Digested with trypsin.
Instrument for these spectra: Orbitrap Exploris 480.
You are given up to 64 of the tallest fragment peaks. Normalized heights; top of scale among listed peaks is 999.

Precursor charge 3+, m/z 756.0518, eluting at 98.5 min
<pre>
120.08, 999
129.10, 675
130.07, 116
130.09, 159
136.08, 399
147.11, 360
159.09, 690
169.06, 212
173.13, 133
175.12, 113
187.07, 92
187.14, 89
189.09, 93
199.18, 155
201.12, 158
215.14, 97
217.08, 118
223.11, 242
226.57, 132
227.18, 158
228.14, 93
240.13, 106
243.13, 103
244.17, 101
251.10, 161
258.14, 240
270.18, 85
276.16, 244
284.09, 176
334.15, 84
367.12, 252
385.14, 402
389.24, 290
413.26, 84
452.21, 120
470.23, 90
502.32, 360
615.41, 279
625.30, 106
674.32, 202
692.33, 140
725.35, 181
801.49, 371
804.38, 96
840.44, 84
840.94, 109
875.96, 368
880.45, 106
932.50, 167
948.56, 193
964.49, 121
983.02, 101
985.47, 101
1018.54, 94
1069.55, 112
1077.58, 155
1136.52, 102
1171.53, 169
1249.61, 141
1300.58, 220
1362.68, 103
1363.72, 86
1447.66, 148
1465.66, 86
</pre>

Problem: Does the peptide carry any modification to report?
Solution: Negative.

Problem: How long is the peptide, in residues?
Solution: It contains 19 residues.

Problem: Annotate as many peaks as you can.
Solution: 120.08 Imm-F; 129.10 y1-H2O; 130.09 y1-NH3; 136.08 Imm-Y; 147.11 y1; 159.09 Imm-W; 169.06 b2-H2O; 187.07 b2; 187.14 int TI-CO; 189.09 int DT-CO; 199.18 int IL-CO; 215.14 int TI; 217.08 int DT; 227.18 int IL; 243.13 int LE; 258.14 y2-H2O; 276.16 y2; 284.09 b3-H2O; 334.15 int FW; 385.14 b4-H2O; 389.24 y3; 413.26 int WIL; 502.32 y4; 615.41 y5; 725.35 b7-H2O; 801.49 y6; 840.44 y13++; 840.94 y13++ 13C; 875.96 y14++; 932.50 y15++; 948.56 y7; 983.02 y16++; 985.47 b9-H2O; 1171.53 b11-H2O; 1300.58 b12-H2O; 1447.66 b13-H2O; 1465.66 b13

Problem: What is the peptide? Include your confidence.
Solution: EGDTIARPYADEFWILLEK [high]

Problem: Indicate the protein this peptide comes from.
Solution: PAS domain S-box/diguanylate cyclase (GGDEF) domain-containing protein (Ferpe_0525, H9UAX0), residues 528 to 546.

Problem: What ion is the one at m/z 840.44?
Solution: Peak m/z 840.44 -> y13++: the last 13 residues (RPYADEFWILLEK), charge 2+.

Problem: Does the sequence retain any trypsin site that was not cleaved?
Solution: There are none.